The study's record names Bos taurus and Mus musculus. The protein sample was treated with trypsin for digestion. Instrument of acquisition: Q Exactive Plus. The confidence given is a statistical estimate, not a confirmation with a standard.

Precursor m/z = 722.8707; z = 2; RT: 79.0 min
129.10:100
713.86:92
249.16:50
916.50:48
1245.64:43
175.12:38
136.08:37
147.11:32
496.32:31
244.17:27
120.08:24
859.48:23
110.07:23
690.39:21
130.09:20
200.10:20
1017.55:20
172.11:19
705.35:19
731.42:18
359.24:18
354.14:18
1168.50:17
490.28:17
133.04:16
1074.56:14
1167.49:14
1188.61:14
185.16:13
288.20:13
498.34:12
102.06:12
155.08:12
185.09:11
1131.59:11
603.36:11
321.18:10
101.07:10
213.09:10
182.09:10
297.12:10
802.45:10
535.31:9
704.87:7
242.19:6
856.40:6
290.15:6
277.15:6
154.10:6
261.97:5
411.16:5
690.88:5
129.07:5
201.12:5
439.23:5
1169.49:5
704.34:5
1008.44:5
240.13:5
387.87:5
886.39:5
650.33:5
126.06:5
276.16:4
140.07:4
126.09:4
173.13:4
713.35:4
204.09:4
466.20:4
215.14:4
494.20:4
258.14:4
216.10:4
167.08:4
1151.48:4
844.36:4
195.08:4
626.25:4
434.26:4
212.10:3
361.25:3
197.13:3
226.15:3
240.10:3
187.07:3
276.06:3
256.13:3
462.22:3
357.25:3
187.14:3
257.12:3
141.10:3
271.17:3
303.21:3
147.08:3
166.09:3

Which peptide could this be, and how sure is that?
QAGGGGTGGAQLMALR - near certain

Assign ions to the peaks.
- 101.07: a1
- 129.07: int AG
- 172.11: a2
- 175.12: y1
- 182.09: b2-H2O
- 200.10: b2
- 216.10: int GGT
- 240.10: b3-NH3
- 257.12: b3
- 271.17: y2-NH3
- 288.20: y2
- 297.12: b4-NH3
- 354.14: b5-NH3
- 359.24: y3
- 411.16: b6-NH3
- 490.28: y4
- 603.36: y5
- 626.25: b9-NH3
- 650.33: y15-NH3 2+
- 713.86: precursor-H2O 2+
- 731.42: y6
- 802.45: y7
- 859.48: y8
- 916.50: y9
- 1017.55: y10
- 1074.56: y11
- 1131.59: y12
- 1188.61: y13
- 1245.64: y14

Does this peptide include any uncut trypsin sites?
Count: 0.

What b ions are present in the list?
b2 and b3.

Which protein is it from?
Laminin subunit beta-3 (Lamb3, Q61087, Mus musculus), residues 752 to 767.